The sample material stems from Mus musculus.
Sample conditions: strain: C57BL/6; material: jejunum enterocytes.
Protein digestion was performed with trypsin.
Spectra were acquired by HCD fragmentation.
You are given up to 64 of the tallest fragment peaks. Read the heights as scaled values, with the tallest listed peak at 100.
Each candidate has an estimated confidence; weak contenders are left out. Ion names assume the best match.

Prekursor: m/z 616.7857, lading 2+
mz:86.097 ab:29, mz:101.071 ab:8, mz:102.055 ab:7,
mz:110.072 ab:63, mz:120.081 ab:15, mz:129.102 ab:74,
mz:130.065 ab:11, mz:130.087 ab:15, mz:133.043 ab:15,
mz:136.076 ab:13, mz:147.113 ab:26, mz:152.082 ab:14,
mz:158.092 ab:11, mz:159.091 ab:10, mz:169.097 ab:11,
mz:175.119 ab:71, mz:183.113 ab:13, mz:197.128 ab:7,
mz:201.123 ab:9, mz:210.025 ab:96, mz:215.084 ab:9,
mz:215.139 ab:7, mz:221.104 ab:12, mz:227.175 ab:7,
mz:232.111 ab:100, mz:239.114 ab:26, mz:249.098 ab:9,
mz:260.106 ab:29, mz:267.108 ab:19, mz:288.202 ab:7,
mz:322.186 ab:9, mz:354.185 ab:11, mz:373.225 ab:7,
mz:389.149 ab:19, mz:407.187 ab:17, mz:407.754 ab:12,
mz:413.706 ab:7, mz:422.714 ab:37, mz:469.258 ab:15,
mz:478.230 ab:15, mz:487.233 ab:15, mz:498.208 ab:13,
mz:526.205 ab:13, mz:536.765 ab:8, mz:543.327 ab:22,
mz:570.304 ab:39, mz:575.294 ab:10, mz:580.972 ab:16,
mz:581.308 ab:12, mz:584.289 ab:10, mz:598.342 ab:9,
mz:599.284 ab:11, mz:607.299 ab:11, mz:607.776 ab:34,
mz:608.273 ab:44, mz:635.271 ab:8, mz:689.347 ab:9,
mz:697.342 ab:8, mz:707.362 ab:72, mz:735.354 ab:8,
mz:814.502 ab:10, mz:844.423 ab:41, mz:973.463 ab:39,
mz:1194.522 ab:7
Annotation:
mz,ion
102.06,immonium E
110.07,immonium H
120.08,immonium F
133.04,a1+
158.09,y1-NH3+
175.12,y1+
221.10,internal HT-H2O
232.11,a2+
239.11,internal HT
249.10,internal EH-H2O
260.11,b2+
267.11,internal EH
322.19,y2+
354.19,y5++
389.15,b3+
413.71,y6-H2O++
422.71,y6++
469.26,y3+
478.23,y7-H2O++
487.23,y7++
526.21,b4+
536.77,y8++
570.30,y4+
607.78,precursor-H2O++
608.27,precursor-NH3++
689.35,y5-H2O+
707.36,y5+
844.42,y6+
973.46,y7+
Peptide candidates:
1. C(+57.02)VEHHTFFR (prob. 99%)
PTMs: carbamidomethylation on C1
Molecular formula: C55H77N17O14S
Precursor error: +1.0 ppm
Explained intensity: 59%
Order not fixed by the main ion series: none